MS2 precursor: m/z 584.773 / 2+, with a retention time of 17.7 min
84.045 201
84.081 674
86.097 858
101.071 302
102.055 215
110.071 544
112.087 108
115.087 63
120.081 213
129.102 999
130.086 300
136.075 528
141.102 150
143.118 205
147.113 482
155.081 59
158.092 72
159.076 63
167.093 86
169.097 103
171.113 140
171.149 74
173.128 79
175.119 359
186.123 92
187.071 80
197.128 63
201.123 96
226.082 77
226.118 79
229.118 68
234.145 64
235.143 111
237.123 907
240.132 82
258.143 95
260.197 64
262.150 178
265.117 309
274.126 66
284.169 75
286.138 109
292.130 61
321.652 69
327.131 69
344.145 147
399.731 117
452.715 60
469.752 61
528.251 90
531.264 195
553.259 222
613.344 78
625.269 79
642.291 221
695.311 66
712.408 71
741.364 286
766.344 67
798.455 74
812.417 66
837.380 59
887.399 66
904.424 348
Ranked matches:
  TYYVNHESR: 99%
Calculated monoisotopic mass: 1167.5309 Da
Bond coverage: 6 of 8
Species: Homo sapiens
Residues whose order the peaks leave open: T1-Y2, H6-E7
What each peak is: 84.045 immonium E-H2O; 102.055 immonium E; 110.071 immonium H; 112.087 immonium R-NH3; 136.075 immonium Y; 158.092 y1-NH3; 175.119 y1; 237.123 a2; 262.150 y2; 265.117 b2; 321.652 y5++; 452.715 y7++; 528.251 y4; 625.269 y5-NH3; 642.291 y5; 741.364 y6; 887.399 y7-NH3; 904.424 y7

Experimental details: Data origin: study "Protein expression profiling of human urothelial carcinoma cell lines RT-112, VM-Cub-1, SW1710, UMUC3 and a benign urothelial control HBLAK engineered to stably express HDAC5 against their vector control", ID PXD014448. Organism: Homo sapiens. Experimental condition: strain: UM-UC-3; material: cultured cells; genotype: empty vector control; health: urothelial carcinoma; medium: DMEM GlutaMAX with 10% fetal calf serum. The proteins had been digested by trypsin. Spectra were recorded on Q Exactive using HCD fragmentation.